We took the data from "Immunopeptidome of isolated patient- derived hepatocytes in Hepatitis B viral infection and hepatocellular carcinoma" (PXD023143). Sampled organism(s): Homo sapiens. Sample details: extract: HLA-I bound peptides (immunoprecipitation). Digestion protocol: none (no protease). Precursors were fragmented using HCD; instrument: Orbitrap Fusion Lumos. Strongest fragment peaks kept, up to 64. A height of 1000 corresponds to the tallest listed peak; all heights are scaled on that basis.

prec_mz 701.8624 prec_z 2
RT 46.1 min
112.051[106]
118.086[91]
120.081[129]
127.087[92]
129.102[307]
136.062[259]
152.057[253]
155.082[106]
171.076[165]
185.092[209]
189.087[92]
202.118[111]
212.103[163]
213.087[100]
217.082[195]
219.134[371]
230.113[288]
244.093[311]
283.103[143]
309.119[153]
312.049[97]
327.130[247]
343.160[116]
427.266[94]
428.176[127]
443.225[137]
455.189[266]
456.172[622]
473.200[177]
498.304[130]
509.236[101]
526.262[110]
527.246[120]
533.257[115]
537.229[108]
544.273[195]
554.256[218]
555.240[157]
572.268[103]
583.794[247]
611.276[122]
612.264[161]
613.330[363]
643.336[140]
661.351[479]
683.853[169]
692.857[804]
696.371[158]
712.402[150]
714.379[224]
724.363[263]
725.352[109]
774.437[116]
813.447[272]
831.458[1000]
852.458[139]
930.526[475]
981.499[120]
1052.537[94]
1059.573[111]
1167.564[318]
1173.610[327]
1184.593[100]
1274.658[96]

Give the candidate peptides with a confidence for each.
QTNEVGLKQADTV (99%)

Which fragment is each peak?
831.458  y8
692.857  parent-H2O++
456.172  b4-NH3
661.351  y6
930.526  y9
219.134  y2
1173.610  y11
1167.564  b11-NH3
244.093  internal NE
230.113  b2
813.447  y8-H2O
455.189  b4-H2O
724.363  b7-H2O
583.794  b11-H2O++
327.130  b3-NH3
554.256  b5-H2O
544.273  a5
217.082  internal DT
473.200  b4
212.103  b2-H2O
612.264  b6-NH3
555.240  b5-NH3
643.336  y6-H2O
852.458  b8-H2O
443.225  internal KQAD
611.276  b6-H2O
981.499  b9-NH3
774.437  y7
343.160  internal NEV
533.257  y5
202.118  a2
1059.573  y10
725.352  b7-NH3
572.268  b5
213.087  b2-NH3
1184.593  b11
1274.658  y12
1052.537  b10-NH3
427.266  internal GLKQ
189.087  internal DT-CO
118.086  y1

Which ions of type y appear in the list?
y1, y2, y5, y6, y7, y8, y9, y10, y11 and y12.

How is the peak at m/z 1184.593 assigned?
The ion b11 accounts for m/z 1184.593: the first 11 residues (QTNEVGLKQAD), charge 1+.